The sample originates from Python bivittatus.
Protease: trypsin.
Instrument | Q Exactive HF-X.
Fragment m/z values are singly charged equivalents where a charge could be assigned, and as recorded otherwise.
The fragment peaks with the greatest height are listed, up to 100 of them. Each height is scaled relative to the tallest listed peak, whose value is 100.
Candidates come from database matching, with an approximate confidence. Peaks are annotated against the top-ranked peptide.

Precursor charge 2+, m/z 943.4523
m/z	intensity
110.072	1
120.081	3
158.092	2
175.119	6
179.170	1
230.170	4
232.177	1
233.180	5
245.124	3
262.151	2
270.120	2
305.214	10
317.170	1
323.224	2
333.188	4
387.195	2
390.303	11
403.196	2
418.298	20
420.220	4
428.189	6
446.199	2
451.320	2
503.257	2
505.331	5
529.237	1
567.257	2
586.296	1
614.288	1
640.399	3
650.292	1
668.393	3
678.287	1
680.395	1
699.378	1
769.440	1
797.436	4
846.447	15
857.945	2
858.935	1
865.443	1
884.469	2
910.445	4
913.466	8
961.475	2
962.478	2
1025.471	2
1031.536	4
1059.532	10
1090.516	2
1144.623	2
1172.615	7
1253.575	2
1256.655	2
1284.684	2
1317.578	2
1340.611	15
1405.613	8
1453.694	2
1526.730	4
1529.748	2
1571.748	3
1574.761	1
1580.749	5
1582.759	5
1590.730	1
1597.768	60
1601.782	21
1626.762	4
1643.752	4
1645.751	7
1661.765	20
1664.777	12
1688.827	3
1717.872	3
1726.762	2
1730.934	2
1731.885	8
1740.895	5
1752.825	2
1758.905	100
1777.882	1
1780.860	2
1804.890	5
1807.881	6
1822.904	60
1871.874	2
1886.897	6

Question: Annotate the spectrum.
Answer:
ion	m/z
y1+ +R	175.119
y2+ +S	262.151
y3+ +A	333.188
y4+ +S	420.220
y5+ +M(+15.99)	567.257
b1+ +(+304.21)-I	418.298
b2+ +S	505.331
b3+ +Y	668.393
b4+ +E	797.436
b6+ +DF	1059.532
b7+ +L	1172.615
y1-NH3+	158.092
y2-NH3+	245.124
y4-NH3+	403.196
y5-CH4SO+	503.257
y6-CH4SO+	650.292
y8-CH4SO+	910.445
y9-CH4SO+	1025.471
y11-CH4SO+	1317.578
a1+	390.303
a3+	640.399
a4+	769.440
a6+	1031.536
a7+	1144.623
imm F	120.081
whole tag	305.214

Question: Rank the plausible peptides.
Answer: (+304.21)-ISYEDFLM(+15.99)M(+15.99)SASR
How sure: 99%

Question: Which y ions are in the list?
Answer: y1, y2, y3, y4 and y5.

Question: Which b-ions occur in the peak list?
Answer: b1, b2, b3, b4, b6 and b7.